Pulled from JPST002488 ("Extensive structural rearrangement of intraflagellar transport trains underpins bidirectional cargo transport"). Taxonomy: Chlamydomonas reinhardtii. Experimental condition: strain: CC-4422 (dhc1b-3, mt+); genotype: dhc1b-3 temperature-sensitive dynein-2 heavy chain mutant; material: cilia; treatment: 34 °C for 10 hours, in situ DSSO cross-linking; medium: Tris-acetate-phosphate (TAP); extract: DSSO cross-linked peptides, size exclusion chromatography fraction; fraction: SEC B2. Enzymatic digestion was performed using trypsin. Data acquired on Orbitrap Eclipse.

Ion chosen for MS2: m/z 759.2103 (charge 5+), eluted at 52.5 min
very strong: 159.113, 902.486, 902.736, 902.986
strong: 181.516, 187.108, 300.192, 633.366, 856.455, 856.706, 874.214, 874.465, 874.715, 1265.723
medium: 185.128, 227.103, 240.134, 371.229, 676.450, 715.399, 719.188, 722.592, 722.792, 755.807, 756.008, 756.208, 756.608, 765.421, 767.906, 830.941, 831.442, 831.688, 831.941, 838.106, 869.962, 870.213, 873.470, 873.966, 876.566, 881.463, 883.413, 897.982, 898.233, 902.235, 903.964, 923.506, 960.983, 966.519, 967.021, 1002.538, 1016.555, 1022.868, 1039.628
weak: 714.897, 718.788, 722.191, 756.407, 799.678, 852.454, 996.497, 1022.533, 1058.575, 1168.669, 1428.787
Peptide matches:
- SVLAVEKPVAGTQGMAHLAAVTMTYPEYSLLFLRK [90%]
Molecular formula: C173H279N43O48S2
Calculated mass: 3791.0154 Da
Explained intensity: 35%
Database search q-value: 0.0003
Species: Chlamydomonas reinhardtii
Neutral mass: 3791.015 Da
Residues the ladder does not order: S1-V2, V5-K7, P8-Q13, G14-H17, L18-A20, S29-L30, L31-K35
Fragment ions:
159.113 a2
187.108 b2
1265.723 y10
633.366 y10 2+
300.192 b3
831.941 y13 2+ 13C2
881.463 y14 2+
756.208 precursor-NH3 5+ 13C2
371.229 b4
765.421 y12 2+
967.021 b20 2+ 13C
831.442 y13 2+ 13C
756.008 precursor-NH3 5+ 13C
1039.628 y8
830.941 y13 2+
755.807 precursor-NH3 5+
966.519 b20 2+
838.106 y22 3+
876.566 y7
676.450 y5
1022.533 y28 3+
1428.787 y11
756.407 precursor-NH3 5+ 13C3
1058.575 y18 2+
714.897 y11 2+
1168.669 y9